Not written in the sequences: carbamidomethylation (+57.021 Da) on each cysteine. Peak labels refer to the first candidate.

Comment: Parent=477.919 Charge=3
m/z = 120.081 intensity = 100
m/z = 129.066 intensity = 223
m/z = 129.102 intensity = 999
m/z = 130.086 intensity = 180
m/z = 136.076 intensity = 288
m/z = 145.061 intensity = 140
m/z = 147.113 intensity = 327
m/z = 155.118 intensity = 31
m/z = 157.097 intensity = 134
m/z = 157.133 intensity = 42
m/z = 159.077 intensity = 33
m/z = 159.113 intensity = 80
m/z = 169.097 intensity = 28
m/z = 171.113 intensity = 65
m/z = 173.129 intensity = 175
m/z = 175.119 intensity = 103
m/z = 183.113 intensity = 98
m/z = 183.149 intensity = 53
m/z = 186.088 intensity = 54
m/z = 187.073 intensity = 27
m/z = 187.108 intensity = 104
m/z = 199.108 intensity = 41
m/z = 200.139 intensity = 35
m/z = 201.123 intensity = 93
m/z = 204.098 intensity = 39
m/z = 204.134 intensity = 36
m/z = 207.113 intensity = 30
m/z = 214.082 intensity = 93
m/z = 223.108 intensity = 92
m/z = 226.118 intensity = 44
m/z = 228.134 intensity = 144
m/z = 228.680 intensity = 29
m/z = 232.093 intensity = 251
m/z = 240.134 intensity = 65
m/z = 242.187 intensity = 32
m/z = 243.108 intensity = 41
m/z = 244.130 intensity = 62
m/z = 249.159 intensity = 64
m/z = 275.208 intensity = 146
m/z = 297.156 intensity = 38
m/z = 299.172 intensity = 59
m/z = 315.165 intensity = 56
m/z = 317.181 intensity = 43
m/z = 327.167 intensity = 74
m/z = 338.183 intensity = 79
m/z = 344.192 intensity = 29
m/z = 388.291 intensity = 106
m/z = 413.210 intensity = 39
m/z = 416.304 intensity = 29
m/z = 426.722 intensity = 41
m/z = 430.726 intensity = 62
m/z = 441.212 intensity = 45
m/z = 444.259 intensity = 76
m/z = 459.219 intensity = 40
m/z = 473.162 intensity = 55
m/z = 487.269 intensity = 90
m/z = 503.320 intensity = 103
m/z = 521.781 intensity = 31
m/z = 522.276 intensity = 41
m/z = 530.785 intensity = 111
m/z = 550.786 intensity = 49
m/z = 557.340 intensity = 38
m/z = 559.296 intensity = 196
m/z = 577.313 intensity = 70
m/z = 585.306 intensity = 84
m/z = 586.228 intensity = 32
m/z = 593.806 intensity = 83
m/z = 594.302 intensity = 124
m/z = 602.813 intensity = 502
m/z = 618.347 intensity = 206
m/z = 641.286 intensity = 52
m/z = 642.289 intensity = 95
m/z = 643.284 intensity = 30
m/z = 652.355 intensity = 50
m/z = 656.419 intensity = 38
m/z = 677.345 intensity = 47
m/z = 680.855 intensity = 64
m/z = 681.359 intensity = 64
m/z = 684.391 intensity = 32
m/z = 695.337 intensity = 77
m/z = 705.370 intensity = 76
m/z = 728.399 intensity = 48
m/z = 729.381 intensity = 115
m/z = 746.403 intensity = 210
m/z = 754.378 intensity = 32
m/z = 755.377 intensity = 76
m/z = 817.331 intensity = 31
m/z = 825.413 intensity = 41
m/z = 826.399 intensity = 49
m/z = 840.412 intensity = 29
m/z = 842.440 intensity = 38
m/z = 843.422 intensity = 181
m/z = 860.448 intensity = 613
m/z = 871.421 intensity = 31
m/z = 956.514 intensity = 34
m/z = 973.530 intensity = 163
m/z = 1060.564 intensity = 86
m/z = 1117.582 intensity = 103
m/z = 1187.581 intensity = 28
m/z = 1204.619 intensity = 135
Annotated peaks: 147.113 -> y1, 275.208 -> y2, 388.291 -> y3, 503.320 -> y4, 618.347 -> y5, 746.403 -> y6, 860.448 -> y7, 430.726 -> y7 2+, 973.530 -> y8, 487.269 -> y8 2+, 1060.564 -> y9, 530.785 -> y9 2+, 1117.582 -> y10, 559.296 -> y10 2+, 1204.619 -> y11, 602.813 -> y11 2+, 680.855 -> y13 2+, 129.066 -> b2, 228.134 -> b3, 315.165 -> b4, 459.219 -> b6, 129.102 -> y1-H2O, 130.086 -> y1-NH3, 728.399 -> y6-H2O, 729.381 -> y6-NH3, 842.440 -> y7-H2O, 843.422 -> y7-NH3, 956.514 -> y8-NH3, 521.781 -> y9-H2O 2+, 522.276 -> y9-NH3 2+, 550.786 -> y10-NH3 2+, 1187.581 -> y11-NH3, 593.806 -> y11-H2O 2+, 594.302 -> y11-NH3 2+, 297.156 -> b4-H2O, 441.212 -> b6-H2O, 200.139 -> a3, 145.061 -> internal SG, 157.097 -> internal GV, 159.113 -> internal VS-CO, 169.097 -> internal VS-H2O, 173.129 -> internal SL-CO, 183.113 -> internal SL-H2O, 187.108 -> internal VS, 201.123 -> internal SL, 214.082 -> internal SGS-H2O, 226.118 -> internal GVS-H2O, 232.093 -> internal SGS, 242.187 -> internal LK, 243.108 -> internal NQ, 244.130 -> internal GVS, 473.162 -> internal NQDD, 681.359 -> y13 2+ M+1
Possible peptides:
1) AGVSGSLNQDDLKK	99%
PTMs: none
Formula: C59H102N18O23
Monoisotopic mass: 1430.7365 Da
Intensity explained: 73%
Bond coverage: 13 of 13
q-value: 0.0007
Measured neutral mass: 1430.735 Da
Order taken from the database: none

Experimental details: Digestion: trypsin. How were the spectra acquired? On Q Exactive HF, using HCD.